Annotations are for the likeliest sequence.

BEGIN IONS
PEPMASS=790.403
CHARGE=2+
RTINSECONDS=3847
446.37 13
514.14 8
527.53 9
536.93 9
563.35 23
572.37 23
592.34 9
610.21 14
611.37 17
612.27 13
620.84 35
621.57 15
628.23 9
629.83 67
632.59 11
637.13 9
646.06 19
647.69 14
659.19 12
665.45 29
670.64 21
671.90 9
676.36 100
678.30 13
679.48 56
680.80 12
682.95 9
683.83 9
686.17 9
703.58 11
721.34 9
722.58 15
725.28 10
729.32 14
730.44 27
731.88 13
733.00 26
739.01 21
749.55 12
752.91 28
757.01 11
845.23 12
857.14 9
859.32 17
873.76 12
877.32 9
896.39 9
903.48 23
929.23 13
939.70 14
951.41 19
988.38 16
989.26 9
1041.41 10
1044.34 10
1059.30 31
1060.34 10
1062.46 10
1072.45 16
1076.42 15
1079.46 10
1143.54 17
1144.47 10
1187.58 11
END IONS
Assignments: 592.34 y6; 629.83 b12 2+; 679.48 b13 2+; 721.34 y7; 733.00 y14 2+; 859.32 b8; 951.41 y9; 988.38 b9; 989.26 b9 M+1; 1041.41 b10-H2O; 1059.30 b10; 1060.34 b10 M+1; 1062.46 y10-NH3; 1079.46 y10; 1187.58 b11
Putative peptide: DVASKQTEEAKAVFG
Confidence: confident
Mods: none | Molecular formula: C68H110N18O25 | Matched intensity: 28% | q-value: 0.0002 | Protein match: Ran-specific GTPase-activating protein 1 (sbp1, Q09717) | Protein positions: 25-39 | Organism: Schizosaccharomyces pombe | Precursor neutral mass: 1578.791 Da | Residues the ladder does not order: V2-K5, T7-E8, F14-G15

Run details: Organism: Schizosaccharomyces pombe OY26. Conditions of this sample: strain: oy26; material: whole cell lysate; extract: in-gel digest with AspN. The proteins underwent Asp-N digestion. MS instrument: LTQ Orbitrap Elite | fragmentation: CID. Fragments were measured at unit resolution, so match them within 0.5 m/z.